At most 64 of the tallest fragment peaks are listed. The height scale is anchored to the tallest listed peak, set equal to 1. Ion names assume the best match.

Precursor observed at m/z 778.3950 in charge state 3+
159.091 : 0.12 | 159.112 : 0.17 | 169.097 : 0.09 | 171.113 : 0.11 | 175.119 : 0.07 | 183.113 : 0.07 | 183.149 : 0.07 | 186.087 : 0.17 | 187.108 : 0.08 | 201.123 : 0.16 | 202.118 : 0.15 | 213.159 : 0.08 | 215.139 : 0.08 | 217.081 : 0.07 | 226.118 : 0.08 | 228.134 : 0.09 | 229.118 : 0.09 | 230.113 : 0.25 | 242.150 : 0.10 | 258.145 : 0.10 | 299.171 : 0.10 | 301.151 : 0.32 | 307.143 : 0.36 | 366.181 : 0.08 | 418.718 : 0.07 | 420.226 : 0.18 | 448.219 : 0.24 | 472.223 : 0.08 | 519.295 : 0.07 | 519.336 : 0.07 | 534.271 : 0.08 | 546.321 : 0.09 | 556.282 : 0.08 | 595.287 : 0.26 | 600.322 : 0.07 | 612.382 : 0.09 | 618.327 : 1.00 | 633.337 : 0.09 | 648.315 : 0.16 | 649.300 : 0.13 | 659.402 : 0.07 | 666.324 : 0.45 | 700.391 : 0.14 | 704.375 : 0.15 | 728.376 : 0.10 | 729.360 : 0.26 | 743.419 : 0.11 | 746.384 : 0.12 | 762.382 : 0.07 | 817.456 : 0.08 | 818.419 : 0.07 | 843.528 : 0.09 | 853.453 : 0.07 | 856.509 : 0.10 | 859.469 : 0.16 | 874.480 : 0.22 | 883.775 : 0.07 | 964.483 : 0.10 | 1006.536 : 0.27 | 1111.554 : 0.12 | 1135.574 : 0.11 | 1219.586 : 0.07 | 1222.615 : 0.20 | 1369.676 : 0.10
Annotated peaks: 171.113 int(LG), 186.087 int(GQ), 202.118 a2+, 215.139 int(TI), 217.081 int(SE), 226.118 int(QP), 230.113 b2+, 242.150 int(LQ), 299.171 int(LGQ), 301.151 b3+, 307.143 y2+, 366.181 int(AFF), 420.226 y3+, 448.219 b4+, 472.223 int(PTIC(+57.02)), 595.287 b5+, 600.322 y5-H2O+, 618.327 y5+, 648.315 b6-H2O+, 666.324 b6+, 728.376 y6-H2O+, 729.360 y6-NH3+, 746.384 y6+, 818.419 b8-H2O+, 859.469 y7+, 964.483 b9+, 1006.536 y8+, 1111.554 b10+, 1135.574 y9+, 1222.615 y10+, 1369.676 y11+
Interpretation: (+57.02)-TAAFFALGQFSEFLQPTIC(+57.02)K
Certainty: favoured
Observed mass: 2332.163 Da

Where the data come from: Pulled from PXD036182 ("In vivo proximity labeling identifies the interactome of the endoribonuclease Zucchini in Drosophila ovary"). Taxon: Drosophila melanogaster. Experimental condition: material: ovary; genotype: transgenic Zucchini-TurboID; treatment: bait: Zucchini-TurboID; extract: streptavidin-enriched biotinylated peptides. Enzymatic digestion was performed using trypsin. Spectra from Orbitrap Eclipse, fragmentation method HCD.